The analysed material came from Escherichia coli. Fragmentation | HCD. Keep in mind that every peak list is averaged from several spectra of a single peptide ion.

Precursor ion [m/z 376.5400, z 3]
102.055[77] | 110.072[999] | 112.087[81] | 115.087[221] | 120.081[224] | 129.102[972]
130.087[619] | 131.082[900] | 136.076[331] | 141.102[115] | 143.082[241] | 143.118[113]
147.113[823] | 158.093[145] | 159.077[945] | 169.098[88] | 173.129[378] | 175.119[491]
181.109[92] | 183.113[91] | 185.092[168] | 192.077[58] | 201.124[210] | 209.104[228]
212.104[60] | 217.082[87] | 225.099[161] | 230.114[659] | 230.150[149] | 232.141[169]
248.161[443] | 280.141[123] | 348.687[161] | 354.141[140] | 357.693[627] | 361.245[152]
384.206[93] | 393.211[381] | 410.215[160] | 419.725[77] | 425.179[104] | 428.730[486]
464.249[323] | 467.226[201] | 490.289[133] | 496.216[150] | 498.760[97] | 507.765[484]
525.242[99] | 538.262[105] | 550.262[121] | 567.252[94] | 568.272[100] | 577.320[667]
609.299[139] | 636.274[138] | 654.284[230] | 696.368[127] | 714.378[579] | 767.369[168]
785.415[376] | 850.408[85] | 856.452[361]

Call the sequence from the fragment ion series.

Converting the precursor at m/z 376.5400 (3+) to neutral mass gives 1126.598 Da.

y-ion ladder, read starting at the C-terminus, from H2O plus a proton (19.018):
y1 147.113: +128.095 = K
y2 248.161: +101.048 = T
y3 361.245: +113.084 = L/I
y4 490.289: +129.044 = E
y5 577.320: +87.031 = S
y6 714.378: +137.058 = H
y7 785.415: +71.037 = A
y8 856.452: +71.037 = A
The last y ion falls 271.15 short of MH+, which corresponds to residues left unassigned

b series, reading in from the N-terminus, initial value a proton (1.007):
b2 201.124: +200.117 = possibly L/I + S, or T + V
b(n) 767.369: +566.245 = residues left unassigned
How far from the last b ion to MH+ minus water? 342.23 = residues left unassigned

Across the two ladders, b 201.124 to the complement of y 856.452: 71.04 = A

These steps get as far as [200.117]AAAHSELTK, leaving the gaps open. Leu and Ile weigh the same, so both are written L.

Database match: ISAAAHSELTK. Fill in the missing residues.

The gap of 200.117 is IS, calculated 200.116.
Total: 1126.598 Da calculated, 1126.598 Da from the precursor.

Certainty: 99%
Identified fragments:
mz,ion
102.055,imm(E)
110.072,imm(H)
115.087,internal AA-CO
129.102,y1-H2O
130.087,y1-NH3
131.082,internal SA-CO
143.082,internal AA
147.113,y1
159.077,internal SA
173.129,a2
181.109,internal AH-CO
183.113,b2-H2O
201.124,b2
209.104,internal AH
212.104,internal SAA-H2O
217.082,internal SE
225.099,internal HS
230.114,internal SAA
230.150,y2-H2O
248.161,y2
280.141,internal AAH
348.687,y6-H2O(2+)
354.141,internal HSE
357.693,y6(2+)
361.245,y3
384.206,y7-H2O(2+)
393.211,y7(2+)
419.725,y8-H2O(2+)
425.179,internal AHSE
428.730,y8(2+)
464.249,y9(2+)
467.226,internal HSEL
490.289,y4
498.760,y10-H2O(2+)
507.765,y10(2+)
577.320,y5
696.368,y6-H2O
714.378,y6
767.369,b8
785.415,y7
856.452,y8